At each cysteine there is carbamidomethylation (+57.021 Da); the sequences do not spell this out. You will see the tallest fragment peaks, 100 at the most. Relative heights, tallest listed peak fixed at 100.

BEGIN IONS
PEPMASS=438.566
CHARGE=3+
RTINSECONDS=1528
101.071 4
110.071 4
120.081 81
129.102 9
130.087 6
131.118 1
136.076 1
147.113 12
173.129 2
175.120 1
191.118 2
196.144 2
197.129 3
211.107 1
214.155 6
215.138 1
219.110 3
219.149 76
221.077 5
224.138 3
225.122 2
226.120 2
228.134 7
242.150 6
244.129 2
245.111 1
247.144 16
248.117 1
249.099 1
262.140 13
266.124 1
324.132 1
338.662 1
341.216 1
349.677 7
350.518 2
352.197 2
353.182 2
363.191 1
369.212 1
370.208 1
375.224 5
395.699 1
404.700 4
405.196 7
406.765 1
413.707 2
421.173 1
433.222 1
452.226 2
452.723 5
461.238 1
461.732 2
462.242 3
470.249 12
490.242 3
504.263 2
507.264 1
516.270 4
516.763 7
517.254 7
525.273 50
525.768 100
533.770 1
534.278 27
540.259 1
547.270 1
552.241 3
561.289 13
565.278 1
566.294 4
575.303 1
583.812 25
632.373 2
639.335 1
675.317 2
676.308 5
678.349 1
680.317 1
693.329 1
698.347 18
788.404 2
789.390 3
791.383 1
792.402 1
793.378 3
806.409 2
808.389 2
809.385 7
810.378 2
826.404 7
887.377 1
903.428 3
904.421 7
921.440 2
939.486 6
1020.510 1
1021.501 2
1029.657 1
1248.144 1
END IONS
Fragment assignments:
y1 +K	147.11
y2 +D	262.14
y3 +I	375.22
y4 +E	504.26
y5 +G	561.29
y6 +H	698.35
y6(2+)	349.68
y7 +Q	826.40
y7(2+)	413.71
y8(2+) +L	470.25
y9(2+) +Q	534.28
y10(2+) +V	583.81
b2 +FV	247.14
y1-18	129.10
y1-17	130.09
y2-18	244.13
y2-17	245.11
y7-18	808.39
y7-17	809.39
y7-18(2+)	404.70
y7-17(2+)	405.20
y9-18(2+)	525.27
y9-17(2+)	525.77
y10-17(2+)	575.30
a2	219.15
internal QL-28	214.16
internal VQ	228.13
internal QL	242.15
internal QH	266.12
internal HGE	324.13
internal VQL	341.22
internal QLQ	370.21
internal QLQH	507.26
immonium Q	101.07
immonium H	110.07
immonium F	120.08
Call: FVQLQHGEIDK (prob. 0.99)
Molecular formula: C59H92N16O18
Intensity explained: 79%
Bond coverage: 10 of 10
Order taken from the database: none

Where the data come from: Experimental condition: run type: standard. Frag. method: HCD. Material: synthetic peptides.